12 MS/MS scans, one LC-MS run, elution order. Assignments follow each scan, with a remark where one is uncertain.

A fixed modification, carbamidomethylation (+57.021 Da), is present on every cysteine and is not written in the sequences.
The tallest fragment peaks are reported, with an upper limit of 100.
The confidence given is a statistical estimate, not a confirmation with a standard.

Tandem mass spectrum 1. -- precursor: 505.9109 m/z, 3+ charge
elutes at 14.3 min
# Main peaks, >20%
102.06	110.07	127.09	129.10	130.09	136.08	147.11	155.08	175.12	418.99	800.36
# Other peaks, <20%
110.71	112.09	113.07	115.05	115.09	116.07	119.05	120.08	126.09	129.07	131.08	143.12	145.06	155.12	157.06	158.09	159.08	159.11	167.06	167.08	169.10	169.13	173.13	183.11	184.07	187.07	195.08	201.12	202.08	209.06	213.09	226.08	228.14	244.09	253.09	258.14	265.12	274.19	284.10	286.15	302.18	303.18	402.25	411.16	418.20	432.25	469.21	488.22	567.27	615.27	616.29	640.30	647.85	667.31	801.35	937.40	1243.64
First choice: GPLDPVHGDTHNEK
Probability: 0.90
Also possible: -
Backbone bonds with an ion: 5 of 13
Organism: Phaeodactylum tricornutum
Precursor neutral mass: 1514.711 Da
Fragment ions: E immonium (102.06), H immonium (110.07), a2 (127.09), y1-H2O (129.10), y1-NH3 (130.09), y1 (147.11), b2 (155.08), y2-H2O (258.14), internal HGDT (411.16), y8²⁺ (469.21), y10²⁺ (567.27), y7 (800.36)

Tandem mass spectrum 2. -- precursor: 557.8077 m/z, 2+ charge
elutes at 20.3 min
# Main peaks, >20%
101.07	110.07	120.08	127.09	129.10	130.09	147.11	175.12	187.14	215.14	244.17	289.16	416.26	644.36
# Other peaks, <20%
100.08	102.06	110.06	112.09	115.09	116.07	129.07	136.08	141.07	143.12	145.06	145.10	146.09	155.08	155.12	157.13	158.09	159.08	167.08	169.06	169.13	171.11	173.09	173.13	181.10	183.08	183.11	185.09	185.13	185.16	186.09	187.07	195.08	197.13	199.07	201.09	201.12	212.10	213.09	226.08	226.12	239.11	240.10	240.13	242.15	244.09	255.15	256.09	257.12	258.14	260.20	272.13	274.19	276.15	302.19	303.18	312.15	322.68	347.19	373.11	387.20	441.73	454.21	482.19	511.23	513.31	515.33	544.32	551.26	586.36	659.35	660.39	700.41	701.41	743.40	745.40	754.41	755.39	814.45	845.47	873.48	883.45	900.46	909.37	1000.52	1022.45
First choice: TIQQPSLAEK
Probability: 0.80
Also possible: something else (confidence 0.20)
Precursor neutral mass: 1113.601 Da
Fragment ions: Q immonium (101.07), E immonium (102.06), y1-H2O (129.10), y1-NH3 (130.09), y1 (147.11), a2 (187.14), b2-H2O (197.13), b2 (215.14), y2-H2O (258.14), y2 (276.15), y6²⁺ (322.68), y3 (347.19), y8-H2O²⁺ (441.73), y6 (644.36), y7-H2O (754.41), y7-NH3 (755.39), y8-NH3 (883.45)

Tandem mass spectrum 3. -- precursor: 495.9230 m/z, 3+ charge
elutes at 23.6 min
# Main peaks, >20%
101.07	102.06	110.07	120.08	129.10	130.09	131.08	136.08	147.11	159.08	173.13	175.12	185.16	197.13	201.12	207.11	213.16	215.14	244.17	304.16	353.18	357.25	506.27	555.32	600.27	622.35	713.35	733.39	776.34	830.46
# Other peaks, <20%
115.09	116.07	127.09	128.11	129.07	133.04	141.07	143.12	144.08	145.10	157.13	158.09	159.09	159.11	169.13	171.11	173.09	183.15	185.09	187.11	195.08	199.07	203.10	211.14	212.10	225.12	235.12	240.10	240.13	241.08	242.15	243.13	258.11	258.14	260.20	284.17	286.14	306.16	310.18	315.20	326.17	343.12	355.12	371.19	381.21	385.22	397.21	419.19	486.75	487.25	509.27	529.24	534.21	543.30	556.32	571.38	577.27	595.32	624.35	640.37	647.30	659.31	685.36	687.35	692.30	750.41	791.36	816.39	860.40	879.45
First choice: no peptide assigned
Precursor neutral mass: 1484.747 Da

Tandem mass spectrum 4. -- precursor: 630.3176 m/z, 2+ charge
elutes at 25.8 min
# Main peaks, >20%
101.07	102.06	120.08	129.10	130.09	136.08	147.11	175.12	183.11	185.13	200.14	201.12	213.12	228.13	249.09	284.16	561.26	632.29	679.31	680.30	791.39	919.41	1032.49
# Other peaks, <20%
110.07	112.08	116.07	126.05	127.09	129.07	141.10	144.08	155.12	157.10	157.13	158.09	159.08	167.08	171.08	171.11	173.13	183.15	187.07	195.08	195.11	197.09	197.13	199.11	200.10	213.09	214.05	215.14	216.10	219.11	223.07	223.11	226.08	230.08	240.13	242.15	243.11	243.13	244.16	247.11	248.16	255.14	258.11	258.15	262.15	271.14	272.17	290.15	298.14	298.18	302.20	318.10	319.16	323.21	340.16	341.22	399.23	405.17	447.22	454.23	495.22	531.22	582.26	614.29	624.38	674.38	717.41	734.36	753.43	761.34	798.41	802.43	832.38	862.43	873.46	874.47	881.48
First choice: ALGVSSGPEWEK
Probability: 0.80
Also possible: something else (confidence 0.20)
Precursor neutral mass: 1258.621 Da
Fragment ions: E immonium (102.06), y1-H2O (129.10), y1-NH3 (130.09), y1 (147.11), a2 (157.13), b2 (185.13), b3 (242.15), y2-H2O (258.15), b4-H2O (323.21), b4 (341.22), y7 (832.38), y8 (919.41)

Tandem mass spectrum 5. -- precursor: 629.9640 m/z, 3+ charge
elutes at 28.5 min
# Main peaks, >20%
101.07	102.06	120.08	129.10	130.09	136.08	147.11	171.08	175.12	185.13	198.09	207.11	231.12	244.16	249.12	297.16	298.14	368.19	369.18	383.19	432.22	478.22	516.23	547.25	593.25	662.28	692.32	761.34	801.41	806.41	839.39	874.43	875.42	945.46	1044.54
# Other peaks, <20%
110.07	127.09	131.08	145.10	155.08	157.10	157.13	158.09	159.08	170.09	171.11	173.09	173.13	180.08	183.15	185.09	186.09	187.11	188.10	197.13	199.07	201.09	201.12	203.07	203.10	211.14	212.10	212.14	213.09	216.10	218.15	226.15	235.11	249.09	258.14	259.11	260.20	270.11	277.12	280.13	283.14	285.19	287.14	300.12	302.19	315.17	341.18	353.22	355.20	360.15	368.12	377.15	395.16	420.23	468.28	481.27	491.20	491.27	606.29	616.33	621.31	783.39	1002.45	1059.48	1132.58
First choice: EFTESFAM[Oxidation]KPNAAETAK
Probability: 0.65
Also possible: something else (confidence 0.35)
Precursor neutral mass: 1886.870 Da
Fragment ions: a1 (102.06), F immonium (120.08), y1-H2O (129.10), y1-NH3 (130.09), y1 (147.11), y2-NH3 (201.12), y2 (218.15), a2 (249.12), b2-H2O (259.11), b2 (277.12), b3-H2O (360.15), y8-H2O (783.39), y8 (801.41)

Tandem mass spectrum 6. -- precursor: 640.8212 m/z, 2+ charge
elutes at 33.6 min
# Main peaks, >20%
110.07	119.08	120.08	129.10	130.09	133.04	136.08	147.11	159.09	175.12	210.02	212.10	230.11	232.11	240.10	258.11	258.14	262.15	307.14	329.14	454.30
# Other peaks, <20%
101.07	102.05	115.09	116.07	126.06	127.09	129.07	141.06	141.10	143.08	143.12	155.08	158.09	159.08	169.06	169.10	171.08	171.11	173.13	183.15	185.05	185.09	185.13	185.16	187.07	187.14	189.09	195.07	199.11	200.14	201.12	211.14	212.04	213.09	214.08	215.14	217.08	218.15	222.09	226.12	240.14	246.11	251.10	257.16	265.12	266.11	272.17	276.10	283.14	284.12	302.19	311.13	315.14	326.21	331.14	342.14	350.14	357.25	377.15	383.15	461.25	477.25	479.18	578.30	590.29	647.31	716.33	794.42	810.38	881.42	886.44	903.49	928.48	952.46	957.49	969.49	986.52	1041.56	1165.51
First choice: unassigned
Precursor neutral mass: 1279.628 Da

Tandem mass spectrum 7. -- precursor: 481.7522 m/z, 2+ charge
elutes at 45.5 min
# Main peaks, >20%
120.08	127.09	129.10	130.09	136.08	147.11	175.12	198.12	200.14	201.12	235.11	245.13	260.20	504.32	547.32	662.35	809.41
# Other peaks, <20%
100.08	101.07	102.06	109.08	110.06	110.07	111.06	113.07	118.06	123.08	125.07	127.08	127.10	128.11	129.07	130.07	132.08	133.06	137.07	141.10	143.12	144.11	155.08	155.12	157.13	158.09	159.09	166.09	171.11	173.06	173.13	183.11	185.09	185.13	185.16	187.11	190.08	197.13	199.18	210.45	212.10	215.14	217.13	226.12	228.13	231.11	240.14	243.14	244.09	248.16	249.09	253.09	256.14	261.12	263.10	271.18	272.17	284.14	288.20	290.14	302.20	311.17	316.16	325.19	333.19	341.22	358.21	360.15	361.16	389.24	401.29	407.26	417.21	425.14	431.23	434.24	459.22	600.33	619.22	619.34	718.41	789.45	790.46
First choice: unassigned
Precursor neutral mass: 961.490 Da

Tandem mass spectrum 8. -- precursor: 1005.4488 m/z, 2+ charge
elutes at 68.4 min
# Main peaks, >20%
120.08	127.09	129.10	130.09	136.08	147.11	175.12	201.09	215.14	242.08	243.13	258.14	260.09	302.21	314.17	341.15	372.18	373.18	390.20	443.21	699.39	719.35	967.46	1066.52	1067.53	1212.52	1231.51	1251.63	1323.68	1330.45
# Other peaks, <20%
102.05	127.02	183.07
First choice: unidentified
Precursor neutral mass: 2008.883 Da

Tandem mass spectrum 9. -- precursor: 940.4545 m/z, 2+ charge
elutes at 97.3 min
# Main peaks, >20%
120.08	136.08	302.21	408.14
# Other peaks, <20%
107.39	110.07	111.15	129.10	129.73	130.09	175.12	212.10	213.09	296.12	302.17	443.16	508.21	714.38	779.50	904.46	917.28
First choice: no reliable match
Precursor neutral mass: 1878.894 Da

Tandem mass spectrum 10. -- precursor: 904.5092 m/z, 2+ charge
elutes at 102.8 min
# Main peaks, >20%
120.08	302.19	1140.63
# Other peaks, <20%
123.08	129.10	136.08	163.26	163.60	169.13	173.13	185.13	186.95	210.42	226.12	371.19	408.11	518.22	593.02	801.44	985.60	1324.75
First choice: EAVAIALPLEPSLELSR
Probability: 0.85
Also possible: something else (confidence 0.15)
Backbone bonds with an ion: 4 of 16
Organism: Phaeodactylum tricornutum
Precursor neutral mass: 1807.004 Da
Fragment ions: b4 (371.19), y7 (801.44), y10 (1140.63), y12 (1324.75)

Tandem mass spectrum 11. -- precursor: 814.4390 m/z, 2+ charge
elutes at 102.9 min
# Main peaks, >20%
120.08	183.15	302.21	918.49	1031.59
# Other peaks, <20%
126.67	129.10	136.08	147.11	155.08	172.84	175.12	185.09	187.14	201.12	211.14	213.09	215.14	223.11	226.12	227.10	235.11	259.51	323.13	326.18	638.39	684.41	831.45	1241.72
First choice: EAADPLISFPIGLER
Probability: 0.85
Also possible: something else (confidence 0.15)
Backbone bonds with an ion: 4 of 14
Organism: Phaeodactylum tricornutum
Precursor neutral mass: 1626.863 Da
Fragment ions: F immonium (120.08), y1 (175.12), internal PL-CO (183.15), internal DP-CO (185.09), internal IS (201.12), internal PL (211.14), internal DP (213.09), internal SF (235.11), y6 (684.41), y9 (1031.59), y11 (1241.72)

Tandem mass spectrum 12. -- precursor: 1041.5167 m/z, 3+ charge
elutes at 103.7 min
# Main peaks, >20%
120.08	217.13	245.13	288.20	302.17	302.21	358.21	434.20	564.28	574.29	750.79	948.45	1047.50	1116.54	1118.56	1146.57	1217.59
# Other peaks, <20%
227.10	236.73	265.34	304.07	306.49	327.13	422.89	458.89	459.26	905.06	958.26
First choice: no peptide assigned
Precursor neutral mass: 3121.528 Da

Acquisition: Origin (species): Phaeodactylum tricornutum. Experimental condition: strain: Pt1 CCMP2561; material: cells; time: 7 days. The proteins underwent trypsin digestion. The measurements used Q Exactive HF as the mass spectrometer and HCD for fragmentation.